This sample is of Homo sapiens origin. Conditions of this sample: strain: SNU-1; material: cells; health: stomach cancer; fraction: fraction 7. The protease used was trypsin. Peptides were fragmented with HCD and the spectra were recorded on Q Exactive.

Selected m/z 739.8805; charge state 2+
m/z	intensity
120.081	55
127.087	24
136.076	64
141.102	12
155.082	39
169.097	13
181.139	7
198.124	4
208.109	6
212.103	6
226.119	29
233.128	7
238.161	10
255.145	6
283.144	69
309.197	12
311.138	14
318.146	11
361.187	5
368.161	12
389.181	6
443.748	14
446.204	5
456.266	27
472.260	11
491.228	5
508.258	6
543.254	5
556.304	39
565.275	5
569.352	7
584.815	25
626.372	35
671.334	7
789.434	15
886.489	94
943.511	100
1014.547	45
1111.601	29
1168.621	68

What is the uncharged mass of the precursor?
1477.746 Da; that is (m/z − 1.00728) times 2.

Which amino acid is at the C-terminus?
Arginine [R].

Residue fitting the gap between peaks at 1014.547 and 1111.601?
The separation is 97.054, consistent with proline (P) at residue mass 97.053.

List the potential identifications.
1. FYGPAGPYGIFAGR(+6) (firm)

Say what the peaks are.
imm F (120.081); int(GP-CO) (127.087); imm Y (136.076); int(PA-CO) (141.102); int(GP) (155.082); int(PA) (169.097); y1 (181.139); int(GPA) (226.119); y2 (238.161); a2 (283.144); y3 (309.197); b2 (311.138); int(YGP) (318.146); b3 (368.161); int(YGPA) (389.181); y8++ (443.748); y4 (456.266); y9++ (472.260); int(PAGPYG) (543.254); y11++ (556.304); y5 (569.352); y12++ (584.815); y6 (626.372); y7 (789.434); y8 (886.489); y9 (943.511); y10 (1014.547); y11 (1111.601); y12 (1168.621)

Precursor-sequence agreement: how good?
The deviation from the calculated m/z of 739.8798 is +1.0 ppm.

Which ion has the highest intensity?
At m/z 943.511: y9, corresponding to the last 9 residues (GPYGIFAGR), charge 1+.

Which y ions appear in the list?
y1, y2, y3, y4, y5, y6, y7, y8, y9, y10, y11 and y12.

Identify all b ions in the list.
b2 and b3.